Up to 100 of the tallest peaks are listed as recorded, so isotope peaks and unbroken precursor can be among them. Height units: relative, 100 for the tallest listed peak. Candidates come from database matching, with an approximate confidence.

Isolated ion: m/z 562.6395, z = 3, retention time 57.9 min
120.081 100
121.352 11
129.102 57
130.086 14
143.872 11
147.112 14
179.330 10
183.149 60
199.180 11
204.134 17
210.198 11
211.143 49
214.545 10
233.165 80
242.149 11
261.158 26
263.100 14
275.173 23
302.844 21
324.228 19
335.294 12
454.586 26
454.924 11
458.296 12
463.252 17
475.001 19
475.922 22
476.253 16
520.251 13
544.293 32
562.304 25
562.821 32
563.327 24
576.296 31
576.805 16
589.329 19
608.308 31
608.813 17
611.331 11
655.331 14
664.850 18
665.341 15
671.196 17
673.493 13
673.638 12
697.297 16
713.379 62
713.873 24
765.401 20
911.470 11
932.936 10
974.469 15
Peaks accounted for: F immonium 120.081, y1-H2O 129.102, y1-NH3 130.086, y1 147.112, y2 204.134, a2 233.165, int(LAG) 242.149, b2 261.158, y3 275.173, int(PLI) 324.228, y13^3+ 475.922, y13^3+ M+1 476.253, y6 589.329, y11^2+ 608.308, y11^2+ M+1 608.813, y12^2+ 664.850, y13^2+ 713.379, y9 974.469
Best hit: LFPLIQTM(+15.99)HSNLAGK
Probability: 99%
Modified residues: oxidation on M8
Monoisotopic mass: 1684.8971 Da
Mass error: -0.2 ppm
Share of listed intensity explained: 47%
Bonds covered: 8 of 14
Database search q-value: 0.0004
From protein: Polyadenylate-binding protein (Pabpc4, Q6PHQ9)
Organism: Mus musculus

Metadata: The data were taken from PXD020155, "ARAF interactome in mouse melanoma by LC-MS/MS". The analysed material came from Mus musculus. Experimental condition: strain: NRAS-mutated mouse melanoma cells; material: cultured melanoma cells; medium: HAM F-12 with 10% fetal bovine serum; extract: anti-ARAF immunoprecipitation, on-bead tryptic digest. Proteolysis: trypsin. Data were collected with HCD fragmentation on Q Exactive HF-X.